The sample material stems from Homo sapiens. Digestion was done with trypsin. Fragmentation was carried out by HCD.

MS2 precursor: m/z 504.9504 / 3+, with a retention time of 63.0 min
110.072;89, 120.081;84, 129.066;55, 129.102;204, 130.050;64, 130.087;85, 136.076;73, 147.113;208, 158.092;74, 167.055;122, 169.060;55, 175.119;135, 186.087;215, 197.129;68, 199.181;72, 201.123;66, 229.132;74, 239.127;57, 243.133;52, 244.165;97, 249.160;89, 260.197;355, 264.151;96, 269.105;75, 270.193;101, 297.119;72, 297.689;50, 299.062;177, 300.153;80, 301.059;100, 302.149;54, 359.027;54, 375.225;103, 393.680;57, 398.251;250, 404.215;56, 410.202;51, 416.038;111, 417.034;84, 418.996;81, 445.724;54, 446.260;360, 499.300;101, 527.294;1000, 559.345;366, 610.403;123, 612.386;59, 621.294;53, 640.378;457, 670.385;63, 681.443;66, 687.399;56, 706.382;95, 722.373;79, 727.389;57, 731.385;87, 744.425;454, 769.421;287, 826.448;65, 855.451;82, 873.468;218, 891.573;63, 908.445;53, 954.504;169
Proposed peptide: RLQELEGQIADLK [very high, 99%]
Formula: C65H113N19O22
Mass error: -0.9 ppm
Bonds covered: 11 of 12
From protein: Chromosome-associated kinesin KIF4A (KIF4A, O95239)
Protein's organism: Homo sapiens
Order not fixed by the main ion series: R1-L2
Fragment annotation: b4 (527.29); b5 (640.38); y7 (744.43); y5 (559.35); y4 (446.26); y2 (260.20); b6 (769.42); b3 (398.25); y8 (873.47); GQ internal (186.09); y1 (147.11); y1-18 (129.10); b8 (954.50); y3 (375.23); a4 (499.30); b2 (270.19); b4^2 (264.15); y1-17 (130.09); y8-18 (855.45); LEG internal (300.15); GQ-28 internal (158.09); b7 (826.45); a5 (612.39); y6 (687.40); EL internal (243.13)